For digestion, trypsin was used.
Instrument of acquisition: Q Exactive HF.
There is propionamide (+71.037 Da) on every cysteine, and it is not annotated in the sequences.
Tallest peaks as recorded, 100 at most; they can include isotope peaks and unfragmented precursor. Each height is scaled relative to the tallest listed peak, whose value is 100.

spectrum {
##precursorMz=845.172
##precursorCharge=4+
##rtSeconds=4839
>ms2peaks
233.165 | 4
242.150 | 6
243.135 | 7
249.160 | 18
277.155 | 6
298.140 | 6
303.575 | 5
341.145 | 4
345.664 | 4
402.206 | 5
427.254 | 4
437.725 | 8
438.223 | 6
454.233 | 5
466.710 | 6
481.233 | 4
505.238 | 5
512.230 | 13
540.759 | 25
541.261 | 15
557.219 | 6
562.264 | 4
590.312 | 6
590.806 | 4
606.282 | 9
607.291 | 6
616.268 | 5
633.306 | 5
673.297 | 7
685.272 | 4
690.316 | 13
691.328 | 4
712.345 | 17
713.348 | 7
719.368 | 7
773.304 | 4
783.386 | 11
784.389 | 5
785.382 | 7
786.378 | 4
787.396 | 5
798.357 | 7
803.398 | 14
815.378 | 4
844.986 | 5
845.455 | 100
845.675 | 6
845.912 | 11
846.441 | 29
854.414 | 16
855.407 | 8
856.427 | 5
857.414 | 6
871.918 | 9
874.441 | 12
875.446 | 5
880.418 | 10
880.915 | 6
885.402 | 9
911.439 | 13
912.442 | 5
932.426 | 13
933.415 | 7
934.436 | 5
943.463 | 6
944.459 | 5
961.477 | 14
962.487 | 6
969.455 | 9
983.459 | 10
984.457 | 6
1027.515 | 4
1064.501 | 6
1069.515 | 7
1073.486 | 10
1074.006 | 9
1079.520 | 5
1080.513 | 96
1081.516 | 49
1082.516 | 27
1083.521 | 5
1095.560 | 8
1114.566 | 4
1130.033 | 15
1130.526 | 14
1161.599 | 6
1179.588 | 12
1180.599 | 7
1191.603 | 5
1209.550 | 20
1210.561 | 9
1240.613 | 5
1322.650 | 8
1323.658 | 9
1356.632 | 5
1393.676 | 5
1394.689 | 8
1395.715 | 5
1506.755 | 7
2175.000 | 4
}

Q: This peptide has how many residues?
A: A total of 31 residues.

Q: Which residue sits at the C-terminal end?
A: The residue is arginine (R).

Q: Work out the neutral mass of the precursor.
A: The neutral mass is 3376.659 Da, from (m/z − 1.00728) × 4.

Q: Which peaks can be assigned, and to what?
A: 1080.513 -> y(9), 1081.516 -> y(9) 13C, 846.441 -> a(9), 1082.516 -> y(9) 13C2, 540.759 -> y(9)²⁺, 1209.550 -> y(10), 249.160 -> internal-IY-CO, 712.345 -> y(5), 854.414 -> y(7), 541.261 -> y(9)²⁺ 13C, 803.398 -> b(8), 961.477 -> b(10), 690.316 -> b(7), 512.230 -> y(3), 874.441 -> b(9), 783.386 -> y(6), 983.459 -> y(8), 1323.658 -> y(11) 13C, 1210.561 -> y(10) 13C, 1322.650 -> y(11), 1394.689 -> y(12) 13C, 785.382 -> b(8)-H2O, 673.297 -> b(7)-NH3, 713.348 -> y(5) 13C, 1506.755 -> y(13), 243.135 -> internal-LE, 277.155 -> internal-IY, 298.140 -> internal-PEA, 557.219 -> internal-PENSE, 943.463 -> b(10)-H2O, 242.150 -> internal-QL, 962.487 -> b(10) 13C, 984.457 -> y(8) 13C, 857.414 -> b(9)-NH3, 944.459 -> b(10)-H2O 13C, 1083.521 -> y(9) 13C3, 875.446 -> b(9) 13C, 784.389 -> y(6) 13C, 1393.676 -> y(12), 616.268 -> b(6)-NH3, 856.427 -> b(9)-H2O, 633.306 -> b(6), 341.145 -> internal-PEN, 562.264 -> b(5), 427.254 -> internal-IALE

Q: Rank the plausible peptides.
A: QAAYQAGLASPENSEQLIIALEPEAASIYCR
Confidence in the match: very strong

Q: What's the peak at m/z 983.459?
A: Ion y(8) is the peak at m/z 983.459: the last 8 residues (EAASIYCR), charge 1+.

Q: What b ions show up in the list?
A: b5, b6, b7, b8, b9 and b10.

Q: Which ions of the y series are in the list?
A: y3, y5, y6, y7, y8, y9, y10, y11, y12 and y13.

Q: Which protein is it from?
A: Heat shock 70 kDa protein 12A (HSPA12A, A0AAA9RXG1), residues 234 to 264.